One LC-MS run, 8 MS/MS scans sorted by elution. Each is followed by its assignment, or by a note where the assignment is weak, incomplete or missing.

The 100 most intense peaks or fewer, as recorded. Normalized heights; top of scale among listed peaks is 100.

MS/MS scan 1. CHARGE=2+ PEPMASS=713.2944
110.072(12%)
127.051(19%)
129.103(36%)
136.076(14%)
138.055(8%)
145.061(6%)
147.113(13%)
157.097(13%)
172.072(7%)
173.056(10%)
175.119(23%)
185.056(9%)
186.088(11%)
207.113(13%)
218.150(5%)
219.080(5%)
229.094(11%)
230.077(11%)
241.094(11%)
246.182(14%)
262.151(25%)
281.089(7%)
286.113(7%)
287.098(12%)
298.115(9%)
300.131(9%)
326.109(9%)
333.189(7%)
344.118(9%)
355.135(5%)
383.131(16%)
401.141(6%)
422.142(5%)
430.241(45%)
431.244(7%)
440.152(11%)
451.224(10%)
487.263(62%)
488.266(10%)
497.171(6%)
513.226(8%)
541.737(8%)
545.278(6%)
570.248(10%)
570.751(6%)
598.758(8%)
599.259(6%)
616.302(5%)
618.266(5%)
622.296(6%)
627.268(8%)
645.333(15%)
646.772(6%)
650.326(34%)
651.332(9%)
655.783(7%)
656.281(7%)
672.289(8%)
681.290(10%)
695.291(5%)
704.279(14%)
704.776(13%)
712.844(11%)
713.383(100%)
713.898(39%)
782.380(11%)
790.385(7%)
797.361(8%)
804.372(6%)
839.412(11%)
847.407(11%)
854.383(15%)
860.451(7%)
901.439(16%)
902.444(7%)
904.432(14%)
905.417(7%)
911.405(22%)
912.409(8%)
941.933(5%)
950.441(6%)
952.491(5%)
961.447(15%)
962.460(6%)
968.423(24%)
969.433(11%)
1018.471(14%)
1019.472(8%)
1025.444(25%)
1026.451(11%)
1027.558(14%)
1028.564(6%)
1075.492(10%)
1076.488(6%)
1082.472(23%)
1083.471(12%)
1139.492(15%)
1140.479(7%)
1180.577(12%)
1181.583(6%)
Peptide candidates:
1. N[Deamidated]GGGGGGGGGM[Oxidation]YGPASR, probability 98%
Elemental formula: C55H84N20O23S; Cleavages seen: 16 of 16
Peak identities: 136.076 [imm(Y)] | 145.061 [a2] | 172.072 [int(GGG)] | 173.056 [b2] | 175.119 [y1] | 229.094 [int(GGGG)] | 230.077 [b3] | 262.151 [y2] | 287.098 [b4] | 326.109 [b5-18] | 333.189 [y3] | 344.118 [b5] | 383.131 [b6-18] | 401.141 [b6] | 430.241 [y4] | 431.244 [y4 13C] | 440.152 [b7-18] | 487.263 [y5] | 488.266 [y5 13C] | 497.171 [b8-18] | 513.226 [y11(2+)] | 541.737 [y12(2+)] | 570.248 [y13(2+)] | 570.751 [y13(2+) 13C] | 598.758 [y14(2+)] | 599.259 [y14(2+) 13C] | 618.266 [y15-18(2+)] | 627.268 [y15(2+)] | 646.772 [y16-18(2+)] | 650.326 [y6] | 651.332 [y6 13C] | 655.783 [y16(2+)] | 656.281 [y16(2+) 13C] | 790.385 [y8-64] | 797.361 [y7] | 847.407 [y9-64] | 854.383 [y8] | 904.432 [y10-64] | 911.405 [y9] | 912.409 [y9 13C] | 961.447 [y11-64] | 968.423 [y10] | 969.433 [y10 13C] | 1018.471 [y12-64] | 1019.472 [y12-64 13C] | 1025.444 [y11] | 1026.451 [y11 13C] | 1075.492 [y13-64] | 1076.488 [y13-64 13C] | 1082.472 [y12] | 1083.471 [y12 13C] | 1139.492 [y13]

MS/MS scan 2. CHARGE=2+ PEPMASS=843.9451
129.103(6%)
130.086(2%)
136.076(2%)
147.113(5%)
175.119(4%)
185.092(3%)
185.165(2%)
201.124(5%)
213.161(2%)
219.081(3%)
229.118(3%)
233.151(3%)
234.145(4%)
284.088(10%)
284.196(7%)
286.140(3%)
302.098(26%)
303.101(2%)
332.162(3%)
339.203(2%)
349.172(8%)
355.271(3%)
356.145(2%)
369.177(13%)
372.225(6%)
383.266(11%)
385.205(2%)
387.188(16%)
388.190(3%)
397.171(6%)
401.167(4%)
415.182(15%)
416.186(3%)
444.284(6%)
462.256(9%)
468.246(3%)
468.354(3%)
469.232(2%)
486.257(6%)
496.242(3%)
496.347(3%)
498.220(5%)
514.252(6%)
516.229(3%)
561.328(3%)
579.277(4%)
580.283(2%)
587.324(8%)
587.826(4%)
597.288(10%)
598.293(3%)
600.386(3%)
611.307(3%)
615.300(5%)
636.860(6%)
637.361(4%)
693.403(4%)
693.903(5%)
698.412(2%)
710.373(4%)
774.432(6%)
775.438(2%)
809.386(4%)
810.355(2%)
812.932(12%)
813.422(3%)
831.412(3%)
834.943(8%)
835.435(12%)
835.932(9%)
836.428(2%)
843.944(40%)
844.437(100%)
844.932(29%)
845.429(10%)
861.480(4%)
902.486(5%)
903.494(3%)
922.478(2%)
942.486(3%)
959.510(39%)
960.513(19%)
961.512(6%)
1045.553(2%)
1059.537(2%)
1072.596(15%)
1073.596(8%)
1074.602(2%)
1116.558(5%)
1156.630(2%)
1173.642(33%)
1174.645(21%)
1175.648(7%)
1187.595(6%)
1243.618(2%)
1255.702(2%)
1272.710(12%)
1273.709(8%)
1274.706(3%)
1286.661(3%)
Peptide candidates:
1. EGDIVTIGQC[Propionamide]RPLSK, probability 90%
Elemental formula: C71H123N21O24S; Cleavages seen: 11 of 14
Peak identities: 129.103 [y1-18] | 130.086 [y1-17] | 147.113 [y1] | 185.165 [int(IV-28)] | 201.124 [int(VT)] | 213.161 [int(IV)] | 229.118 [int(DI)] | 234.145 [y2] | 284.088 [b3-18] | 286.140 [int(GDI)] | 302.098 [b3] | 303.101 [b3 13C] | 387.188 [a4] | 388.190 [a4 13C] | 397.171 [b4-18] | 415.182 [b4] | 416.186 [b4 13C] | 444.284 [y4] | 486.257 [a5] | 496.242 [b5-18] | 514.252 [b5] | 587.324 [y10(2+)] | 587.826 [y10(2+) 13C] | 597.288 [b6-18] | 598.293 [b6-18 13C] | 600.386 [y5] | 615.300 [b6] | 636.860 [y11(2+)] | 637.361 [y11(2+) 13C] | 693.403 [y12(2+)] | 693.903 [y12(2+) 13C] | 710.373 [b7-18] | 774.432 [y6] | 775.438 [y6 13C] | 834.943 [parent-18(2+)] | 835.435 [parent-17(2+)] | 835.932 [parent-17(2+) 13C] | 836.428 [parent-17(2+) 13C2] | 843.944 [parent(2+)] | 902.486 [y7] | 903.494 [y7 13C] | 942.486 [y8-17] | 959.510 [y8] | 960.513 [y8 13C] | 961.512 [y8 13C2] | 1072.596 [y9] | 1073.596 [y9 13C] | 1074.602 [y9 13C2] | 1173.642 [y10] | 1174.645 [y10 13C] | 1175.648 [y10 13C2] | 1243.618 [b11] | 1272.710 [y11] | 1273.709 [y11 13C] | 1274.706 [y11 13C2]

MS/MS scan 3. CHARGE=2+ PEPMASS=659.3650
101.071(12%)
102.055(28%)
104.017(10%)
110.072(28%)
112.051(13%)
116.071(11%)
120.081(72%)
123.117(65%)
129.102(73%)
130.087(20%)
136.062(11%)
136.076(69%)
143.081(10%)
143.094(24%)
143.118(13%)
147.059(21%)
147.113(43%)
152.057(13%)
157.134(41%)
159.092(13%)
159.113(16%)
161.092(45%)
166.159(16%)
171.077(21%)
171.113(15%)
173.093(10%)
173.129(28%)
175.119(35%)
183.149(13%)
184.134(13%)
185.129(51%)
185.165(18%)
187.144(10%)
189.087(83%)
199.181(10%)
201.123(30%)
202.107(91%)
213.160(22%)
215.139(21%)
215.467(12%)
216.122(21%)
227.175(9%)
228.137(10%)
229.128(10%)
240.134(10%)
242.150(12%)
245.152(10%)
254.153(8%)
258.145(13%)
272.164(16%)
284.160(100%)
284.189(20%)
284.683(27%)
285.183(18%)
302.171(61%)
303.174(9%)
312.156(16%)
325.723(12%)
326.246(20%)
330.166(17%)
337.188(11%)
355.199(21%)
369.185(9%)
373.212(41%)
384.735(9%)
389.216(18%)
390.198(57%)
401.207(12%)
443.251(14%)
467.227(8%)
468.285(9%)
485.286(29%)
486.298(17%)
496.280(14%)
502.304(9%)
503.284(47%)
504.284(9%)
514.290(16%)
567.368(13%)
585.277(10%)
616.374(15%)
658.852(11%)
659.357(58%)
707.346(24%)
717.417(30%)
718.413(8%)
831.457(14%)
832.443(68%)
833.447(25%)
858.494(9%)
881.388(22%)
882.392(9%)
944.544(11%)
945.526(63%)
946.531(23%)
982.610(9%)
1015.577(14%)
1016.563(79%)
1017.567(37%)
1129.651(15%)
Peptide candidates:
1. TSIALDTIINQ[Deamidated]K, probability 80%
2. TSIALDTIIN[Deamidated]QK, probability 15%
The site of the modification is ambiguous.
Peak identities, taking the likeliest candidate: 129.102 [y1-18] | 130.087 [y1-17] | 147.113 [y1] | 161.092 [a2] | 171.077 [b2-18] | 189.087 [b2] | 258.145 [y2-18] | 284.160 [b3-18] | 302.171 [b3] | 303.174 [b3 13C] | 312.156 [int(LDT-18)] | 330.166 [int(LDT)] | 355.199 [b4-18] | 373.212 [b4] | 390.198 [y3] | 443.251 [int(LDTI)] | 468.285 [b5-18] | 486.298 [b5] | 503.284 [y4] | 504.284 [y4 13C] | 616.374 [y5] | 717.417 [y6] | 832.443 [y7] | 833.447 [y7 13C] | 945.526 [y8] | 946.531 [y8 13C] | 1016.563 [y9] | 1017.567 [y9 13C] | 1129.651 [y10]

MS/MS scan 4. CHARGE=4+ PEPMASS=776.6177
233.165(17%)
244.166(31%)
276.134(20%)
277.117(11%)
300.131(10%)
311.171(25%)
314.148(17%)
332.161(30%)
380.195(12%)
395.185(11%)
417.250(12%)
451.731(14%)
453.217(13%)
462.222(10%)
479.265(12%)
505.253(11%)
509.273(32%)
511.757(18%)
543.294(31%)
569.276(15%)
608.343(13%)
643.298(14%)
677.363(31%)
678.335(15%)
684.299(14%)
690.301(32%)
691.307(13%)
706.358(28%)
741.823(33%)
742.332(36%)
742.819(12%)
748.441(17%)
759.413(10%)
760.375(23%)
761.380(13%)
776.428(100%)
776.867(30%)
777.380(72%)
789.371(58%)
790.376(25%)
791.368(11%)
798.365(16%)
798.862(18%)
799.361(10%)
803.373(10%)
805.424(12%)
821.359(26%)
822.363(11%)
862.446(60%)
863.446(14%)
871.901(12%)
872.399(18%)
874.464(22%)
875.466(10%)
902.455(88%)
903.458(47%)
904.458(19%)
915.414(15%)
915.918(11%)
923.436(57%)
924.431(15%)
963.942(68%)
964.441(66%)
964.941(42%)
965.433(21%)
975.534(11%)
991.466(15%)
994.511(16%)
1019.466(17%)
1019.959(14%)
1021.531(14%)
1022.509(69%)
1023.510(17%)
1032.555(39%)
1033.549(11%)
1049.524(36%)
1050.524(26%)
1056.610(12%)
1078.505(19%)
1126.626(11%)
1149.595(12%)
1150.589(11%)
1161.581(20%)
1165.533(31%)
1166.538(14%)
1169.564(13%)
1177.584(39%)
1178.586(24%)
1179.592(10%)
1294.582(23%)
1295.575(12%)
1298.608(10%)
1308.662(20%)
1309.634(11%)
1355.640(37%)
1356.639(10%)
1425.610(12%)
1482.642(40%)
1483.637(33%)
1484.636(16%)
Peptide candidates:
1. FRC[Carbamidomethyl]PEVLFQPSFIGMESSGIHDC[Propionamide]TFK, probability 70%
Peak identities: 276.134 [y4-18(2+)] | 314.148 [int(PSF-18)] | 332.161 [int(PSF)] | 395.185 [b6(2+)] | 451.731 [b7(2+)] | 569.276 [y4] | 684.299 [y5] | 690.301 [b5] | 691.307 [b5 13C] | 741.823 [y13(2+)] | 761.380 [a6] | 789.371 [b6] | 790.376 [b6 13C] | 798.365 [y14(2+)] | 798.862 [y14(2+) 13C] | 799.361 [y14(2+) 13C2] | 821.359 [y6] | 822.363 [y6 13C] | 871.901 [y15(2+)] | 872.399 [y15(2+) 13C] | 874.464 [a7] | 875.466 [a7 13C] | 902.455 [b7] | 903.458 [b7 13C] | 904.458 [b7 13C2] | 915.414 [y16(2+)] | 915.918 [y16(2+) 13C] | 963.942 [y17(2+)] | 964.441 [y17(2+) 13C] | 964.941 [y17(2+) 13C2] | 991.466 [y8] | 1019.466 [y18-17(2+)] | 1019.959 [y18-17(2+) 13C] | 1021.531 [a8] | 1049.524 [b8] | 1050.524 [b8 13C] | 1078.505 [y9] | 1149.595 [a9] | 1150.589 [a9 13C] | 1165.533 [y10] | 1166.538 [y10 13C] | 1177.584 [b9] | 1178.586 [b9 13C] | 1179.592 [b9 13C2] | 1294.582 [y11] | 1295.575 [y11 13C] | 1425.610 [y12] | 1482.642 [y13] | 1483.637 [y13 13C] | 1484.636 [y13 13C2]

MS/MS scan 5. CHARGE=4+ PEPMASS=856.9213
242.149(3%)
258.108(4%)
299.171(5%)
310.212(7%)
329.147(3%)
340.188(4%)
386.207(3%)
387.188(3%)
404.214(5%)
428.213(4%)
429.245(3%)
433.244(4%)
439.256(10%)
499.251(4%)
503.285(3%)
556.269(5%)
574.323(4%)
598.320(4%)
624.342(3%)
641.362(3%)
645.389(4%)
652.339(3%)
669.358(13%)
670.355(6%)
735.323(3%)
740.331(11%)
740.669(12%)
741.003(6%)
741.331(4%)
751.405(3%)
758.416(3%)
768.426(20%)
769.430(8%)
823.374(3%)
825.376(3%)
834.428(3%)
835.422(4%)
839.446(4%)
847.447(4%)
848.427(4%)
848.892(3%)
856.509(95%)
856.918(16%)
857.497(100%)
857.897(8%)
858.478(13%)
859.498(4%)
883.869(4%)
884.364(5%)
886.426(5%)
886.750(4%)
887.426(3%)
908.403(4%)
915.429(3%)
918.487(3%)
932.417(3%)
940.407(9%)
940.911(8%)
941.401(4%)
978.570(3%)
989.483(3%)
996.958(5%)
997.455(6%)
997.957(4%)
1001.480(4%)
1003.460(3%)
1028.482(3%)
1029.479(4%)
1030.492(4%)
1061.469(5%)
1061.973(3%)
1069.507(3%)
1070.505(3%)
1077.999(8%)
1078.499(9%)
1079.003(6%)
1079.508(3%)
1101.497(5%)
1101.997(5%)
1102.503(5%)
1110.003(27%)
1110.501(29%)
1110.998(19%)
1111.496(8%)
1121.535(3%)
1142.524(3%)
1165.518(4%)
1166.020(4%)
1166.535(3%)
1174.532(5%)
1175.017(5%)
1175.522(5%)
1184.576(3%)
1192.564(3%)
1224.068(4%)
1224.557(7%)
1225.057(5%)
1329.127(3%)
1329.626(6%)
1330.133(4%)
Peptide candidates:
1. AVQEAGLVPIVEPEILM[Dioxidation]DGDHNM[Oxidation]ATTAAVQEK, probability 85%
Elemental formula: C145H238N38O53S2; Cleavages seen: 18 of 31
Peak identities: 242.149 [int(AGL)] | 258.108 [int(QE)] | 299.171 [b3] | 310.212 [int(LVP)] | 329.147 [int(QEA)] | 340.188 [int(PEI)] | 386.207 [y3-18] | 387.188 [y3-17] | 404.214 [y3] | 428.213 [b4] | 439.256 [int(PIVE)] | 499.251 [b5] | 503.285 [y4] | 556.269 [b6] | 574.323 [y5] | 641.362 [a7] | 652.339 [b7-17] | 669.358 [b7] | 740.331 [y20(3+)] | 740.669 [y20(3+) 13C] | 741.003 [y20(3+) 13C2] | 741.331 [y20(3+) 13C3] | 751.405 [b8-17] | 768.426 [b8] | 769.430 [b8 13C] | 847.447 [y8] | 856.918 [parent(4+)] | 883.869 [y16(2+)] | 884.364 [y16(2+) 13C] | 886.426 [y24(3+)] | 918.487 [y9] | 940.407 [y17(2+)] | 940.911 [y17(2+) 13C] | 978.570 [b10] | 996.958 [y18(2+)] | 997.455 [y18(2+) 13C] | 997.957 [y18(2+) 13C2] | 1029.479 [y19-64(2+)] | 1061.469 [y19(2+)] | 1061.973 [y19(2+) 13C] | 1077.999 [y20-64(2+)] | 1078.499 [y20-64(2+) 13C] | 1079.003 [y20-64(2+) 13C2] | 1079.508 [y20-64(2+) 13C3] | 1101.497 [y20-17(2+)] | 1101.997 [y20-17(2+) 13C] | 1102.503 [y20-17(2+) 13C2] | 1110.003 [y20(2+)] | 1110.501 [y20(2+) 13C] | 1110.998 [y20(2+) 13C2] | 1111.496 [y20(2+) 13C3] | 1142.524 [y21-64(2+)] | 1165.518 [y21-18(2+)] | 1166.020 [y21-18(2+) 13C] | 1174.532 [y21(2+)] | 1224.068 [y22(2+)] | 1329.127 [y24(2+)] | 1329.626 [y24(2+) 13C] | 1330.133 [y24(2+) 13C2]

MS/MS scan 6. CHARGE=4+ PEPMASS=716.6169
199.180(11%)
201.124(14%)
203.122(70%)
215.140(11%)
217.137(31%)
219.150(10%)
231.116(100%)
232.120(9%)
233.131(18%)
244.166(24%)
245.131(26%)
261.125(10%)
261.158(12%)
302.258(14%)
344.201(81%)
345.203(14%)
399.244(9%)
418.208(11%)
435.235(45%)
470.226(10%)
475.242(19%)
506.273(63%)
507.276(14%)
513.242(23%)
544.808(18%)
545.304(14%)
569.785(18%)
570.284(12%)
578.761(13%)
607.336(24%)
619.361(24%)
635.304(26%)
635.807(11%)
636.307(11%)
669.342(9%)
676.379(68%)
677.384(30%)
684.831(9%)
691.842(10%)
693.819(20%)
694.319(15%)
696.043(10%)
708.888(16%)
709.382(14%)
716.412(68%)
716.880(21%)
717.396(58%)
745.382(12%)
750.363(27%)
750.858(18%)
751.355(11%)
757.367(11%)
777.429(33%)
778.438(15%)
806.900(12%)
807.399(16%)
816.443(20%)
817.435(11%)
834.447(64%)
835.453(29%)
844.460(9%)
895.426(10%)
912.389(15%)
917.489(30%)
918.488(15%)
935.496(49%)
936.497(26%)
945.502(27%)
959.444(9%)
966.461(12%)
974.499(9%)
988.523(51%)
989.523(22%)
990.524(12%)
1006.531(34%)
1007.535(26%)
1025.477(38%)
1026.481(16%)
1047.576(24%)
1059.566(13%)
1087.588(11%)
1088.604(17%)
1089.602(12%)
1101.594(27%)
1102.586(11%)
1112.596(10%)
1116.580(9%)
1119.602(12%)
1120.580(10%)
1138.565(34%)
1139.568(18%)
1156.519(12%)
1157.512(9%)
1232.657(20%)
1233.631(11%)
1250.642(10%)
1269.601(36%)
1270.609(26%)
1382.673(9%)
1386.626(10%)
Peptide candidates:
1. VMLMPEDKPETDLIMIATGTGIAPYR via the M+1 peak, probability 99%
Elemental formula: C126H208N30O39S3; Cleavages seen: 15 of 25
Peak identities: 203.122 [a2] | 231.116 [b2] | 232.120 [b2 13C] | 233.131 [int(PY-28)] | 245.131 [y4-17(2+)] | 261.125 [int(PY)] | 344.201 [b3] | 345.203 [b3 13C] | 418.208 [y3-17] | 435.235 [y3] | 470.226 [int(PEDK)] | 475.242 [b4] | 506.273 [y4] | 507.276 [y4 13C] | 619.361 [y5] | 669.342 [int(PETDLI)] | 676.379 [y6] | 677.384 [y6 13C] | 693.819 [b12(2+)] | 694.319 [b12(2+) 13C] | 750.363 [b13(2+)] | 750.858 [b13(2+) 13C] | 751.355 [b13(2+) 13C2] | 777.429 [y7] | 778.438 [y7 13C] | 806.900 [b14(2+)] | 807.399 [b14(2+) 13C] | 816.443 [y8-18] | 834.447 [y8] | 835.453 [y8 13C] | 917.489 [y9-18] | 918.488 [y9-18 13C] | 935.496 [y9] | 936.497 [y9 13C] | 988.523 [y10-18] | 989.523 [y10-18 13C] | 990.524 [y10-18 13C2] | 1006.531 [y10] | 1007.535 [y10 13C] | 1101.594 [y11-18] | 1119.602 [y11] | 1232.657 [y12-18] | 1233.631 [y12-17] | 1250.642 [y12] | 1386.626 [b12]

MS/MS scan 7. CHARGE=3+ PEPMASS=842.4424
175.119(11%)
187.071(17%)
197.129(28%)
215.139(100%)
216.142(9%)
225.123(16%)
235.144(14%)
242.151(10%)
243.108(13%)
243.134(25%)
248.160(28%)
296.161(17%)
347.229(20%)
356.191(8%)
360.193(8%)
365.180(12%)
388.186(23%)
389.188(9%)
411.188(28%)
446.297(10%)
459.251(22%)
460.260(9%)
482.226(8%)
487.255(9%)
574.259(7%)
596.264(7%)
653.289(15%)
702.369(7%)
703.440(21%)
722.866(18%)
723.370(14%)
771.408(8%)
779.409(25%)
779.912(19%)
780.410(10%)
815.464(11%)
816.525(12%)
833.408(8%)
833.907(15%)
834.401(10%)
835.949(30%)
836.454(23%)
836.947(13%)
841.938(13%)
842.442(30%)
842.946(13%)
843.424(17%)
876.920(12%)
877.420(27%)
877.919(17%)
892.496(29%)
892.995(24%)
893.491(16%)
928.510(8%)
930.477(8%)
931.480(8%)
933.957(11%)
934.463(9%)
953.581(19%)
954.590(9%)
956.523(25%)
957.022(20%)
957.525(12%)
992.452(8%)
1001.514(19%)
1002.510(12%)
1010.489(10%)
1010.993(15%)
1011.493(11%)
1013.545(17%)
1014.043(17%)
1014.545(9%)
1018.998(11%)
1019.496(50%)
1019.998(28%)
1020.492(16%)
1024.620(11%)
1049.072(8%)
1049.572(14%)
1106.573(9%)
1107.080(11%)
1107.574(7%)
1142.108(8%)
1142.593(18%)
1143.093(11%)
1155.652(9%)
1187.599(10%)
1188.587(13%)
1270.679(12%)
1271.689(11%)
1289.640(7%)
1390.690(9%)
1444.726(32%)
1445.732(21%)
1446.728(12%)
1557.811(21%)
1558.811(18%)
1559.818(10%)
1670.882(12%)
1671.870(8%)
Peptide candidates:
1. EIADANGALLLC[Propionamide]DMAHISGLVVTK, probability 90%
Elemental formula: C109H185N29O35S2; Cleavages seen: 18 of 23
Peak identities: 187.071 [int(AD)] | 215.139 [a2] | 216.142 [a2 13C] | 225.123 [b2-18] | 242.151 [int(GAL)] | 243.108 [int(ANG)] | 243.134 [b2] | 248.160 [y2] | 296.161 [b3-18] | 347.229 [y3] | 356.191 [int(NGAL)] | 411.188 [b4-18] | 446.297 [y4] | 482.226 [b5-18] | 596.264 [b6-18] | 653.289 [b7-18] | 703.440 [y7] | 722.866 [y13(2+)] | 723.370 [y13(2+) 13C] | 779.409 [y14(2+)] | 779.912 [y14(2+) 13C] | 780.410 [y14(2+) 13C2] | 816.525 [y8] | 835.949 [y15(2+)] | 836.454 [y15(2+) 13C] | 842.442 [parent(3+)] | 892.496 [y16(2+)] | 892.995 [y16(2+) 13C] | 893.491 [y16(2+) 13C2] | 953.581 [y9] | 954.590 [y9 13C] | 956.523 [y18(2+)] | 957.022 [y18(2+) 13C] | 957.525 [y18(2+) 13C2] | 1013.545 [y19(2+)] | 1014.043 [y19(2+) 13C] | 1014.545 [y19(2+) 13C2] | 1024.620 [y10] | 1049.072 [y20(2+)] | 1049.572 [y20(2+) 13C] | 1106.573 [y21(2+)] | 1107.080 [y21(2+) 13C] | 1107.574 [y21(2+) 13C2] | 1142.108 [y22(2+)] | 1155.652 [y11] | 1270.679 [y12] | 1271.689 [y12 13C] | 1444.726 [y13] | 1445.732 [y13 13C] | 1446.728 [y13 13C2] | 1557.811 [y14] | 1558.811 [y14 13C] | 1559.818 [y14 13C2] | 1670.882 [y15]

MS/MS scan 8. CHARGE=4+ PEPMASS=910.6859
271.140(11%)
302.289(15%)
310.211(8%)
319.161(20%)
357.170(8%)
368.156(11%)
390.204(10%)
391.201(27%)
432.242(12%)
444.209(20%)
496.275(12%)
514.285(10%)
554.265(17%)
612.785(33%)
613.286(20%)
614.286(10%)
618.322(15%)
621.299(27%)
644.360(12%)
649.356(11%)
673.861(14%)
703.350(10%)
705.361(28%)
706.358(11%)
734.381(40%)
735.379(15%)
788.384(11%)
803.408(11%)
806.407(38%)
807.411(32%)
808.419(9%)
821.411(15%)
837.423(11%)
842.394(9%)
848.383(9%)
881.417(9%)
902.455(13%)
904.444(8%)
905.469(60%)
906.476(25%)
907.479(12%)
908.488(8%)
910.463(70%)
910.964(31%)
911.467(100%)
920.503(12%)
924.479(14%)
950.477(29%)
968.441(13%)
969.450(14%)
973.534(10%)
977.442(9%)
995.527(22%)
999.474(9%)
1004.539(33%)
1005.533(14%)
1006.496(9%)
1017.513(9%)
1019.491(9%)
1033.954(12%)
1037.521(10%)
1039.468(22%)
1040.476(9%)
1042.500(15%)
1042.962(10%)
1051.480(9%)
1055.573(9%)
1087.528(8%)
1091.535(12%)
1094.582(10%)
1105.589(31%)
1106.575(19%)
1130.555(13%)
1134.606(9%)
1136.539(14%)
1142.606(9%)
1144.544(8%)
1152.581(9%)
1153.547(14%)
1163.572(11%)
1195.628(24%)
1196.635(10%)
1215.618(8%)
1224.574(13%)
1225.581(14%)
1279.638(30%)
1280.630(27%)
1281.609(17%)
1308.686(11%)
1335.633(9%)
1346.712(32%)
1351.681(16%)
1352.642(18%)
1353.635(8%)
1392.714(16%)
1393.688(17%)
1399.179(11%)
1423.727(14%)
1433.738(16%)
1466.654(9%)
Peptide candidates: unassigned

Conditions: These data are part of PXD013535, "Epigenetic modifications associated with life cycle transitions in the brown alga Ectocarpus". Sample organism: Ectocarpus siliculosus. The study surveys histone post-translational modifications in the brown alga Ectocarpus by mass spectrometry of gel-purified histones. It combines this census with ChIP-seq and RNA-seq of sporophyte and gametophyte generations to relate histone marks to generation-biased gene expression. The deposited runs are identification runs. The enzyme used for digestion was trypsin. Recorded with HCD fragmentation (instrument: Q Exactive HF-X).